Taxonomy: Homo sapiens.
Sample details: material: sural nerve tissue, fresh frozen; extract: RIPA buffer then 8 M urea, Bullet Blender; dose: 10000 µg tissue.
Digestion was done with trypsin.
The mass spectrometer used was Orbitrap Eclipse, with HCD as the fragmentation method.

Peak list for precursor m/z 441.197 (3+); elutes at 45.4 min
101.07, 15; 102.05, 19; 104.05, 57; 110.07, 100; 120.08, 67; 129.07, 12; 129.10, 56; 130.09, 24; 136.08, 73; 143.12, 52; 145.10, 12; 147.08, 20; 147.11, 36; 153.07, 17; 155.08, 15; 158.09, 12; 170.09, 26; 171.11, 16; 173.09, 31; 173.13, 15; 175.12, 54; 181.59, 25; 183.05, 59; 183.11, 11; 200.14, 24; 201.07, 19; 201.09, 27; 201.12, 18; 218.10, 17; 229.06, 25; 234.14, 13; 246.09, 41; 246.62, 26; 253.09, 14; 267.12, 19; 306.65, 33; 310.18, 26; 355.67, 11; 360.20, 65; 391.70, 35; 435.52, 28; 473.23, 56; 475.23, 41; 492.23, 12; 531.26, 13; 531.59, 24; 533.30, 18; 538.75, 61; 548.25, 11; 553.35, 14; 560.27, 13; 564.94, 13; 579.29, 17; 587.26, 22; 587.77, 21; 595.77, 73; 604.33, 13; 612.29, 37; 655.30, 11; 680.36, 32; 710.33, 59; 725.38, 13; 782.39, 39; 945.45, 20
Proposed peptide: MNMYGLHDGQR, probability 99%
Calculated monoisotopic mass: 1320.5703 Da | Backbone bonds with an ion: 8 of 10 | Protein: Tenascin-X (TNXB, P22105) | Residues: 1540-1550 | Order not shown by the fragments: G5-L6, G9-Q10
Fragment ions:
101.07	immonium Q
104.05	immonium M
110.07	immonium H
136.08	immonium Y
143.12	int GL-CO
158.09	y1-NH3
171.11	int GL
175.12	y1
218.10	a2
229.06	b2-NH3
246.09	b2
253.09	int HD
306.65	y5 2+
360.20	y3
391.70	y7 2+
435.52	prec-NH3 3+
473.23	y8 2+
475.23	y4
538.75	y9 2+
587.26	y10-NH3 2+
595.77	y10 2+
612.29	y5
782.39	y7
945.45	y8